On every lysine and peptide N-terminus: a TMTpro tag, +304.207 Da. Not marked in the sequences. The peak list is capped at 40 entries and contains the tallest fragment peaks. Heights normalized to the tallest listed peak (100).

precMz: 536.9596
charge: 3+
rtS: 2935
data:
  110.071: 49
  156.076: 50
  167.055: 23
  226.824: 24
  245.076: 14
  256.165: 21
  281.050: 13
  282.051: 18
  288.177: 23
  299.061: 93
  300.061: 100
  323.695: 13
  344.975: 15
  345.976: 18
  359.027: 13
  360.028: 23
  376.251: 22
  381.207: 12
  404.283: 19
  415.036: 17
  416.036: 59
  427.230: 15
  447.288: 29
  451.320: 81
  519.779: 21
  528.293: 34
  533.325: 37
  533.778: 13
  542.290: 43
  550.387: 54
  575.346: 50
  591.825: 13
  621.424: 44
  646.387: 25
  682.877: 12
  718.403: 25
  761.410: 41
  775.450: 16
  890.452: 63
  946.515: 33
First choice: VELENGHVVTAH
Probability: 99%
Modified residues: only the fixed ones; Formula: C64[13C]7H114N18[15N]2O22; Theoretical neutral mass: 1607.8592 Da; Precursor error: -1.4 ppm; Matched intensity: 23%; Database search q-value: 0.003; Specificity: one end was not made by the enzyme; Order taken from the database: L3-E4, N5-G6, V9-A11
Peak annotations: immonium H (110.071); y1 (156.076); b1 (404.283); y4 (427.230); b2 (533.325); b7-NH3²⁺ (533.778); b7²⁺ (542.290); b8²⁺ (591.825); b10-H2O²⁺ (682.877); b4 (775.450); b6 (946.515)

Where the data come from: The digesting enzyme was trypsin. The instrument was Orbitrap Fusion Lumos.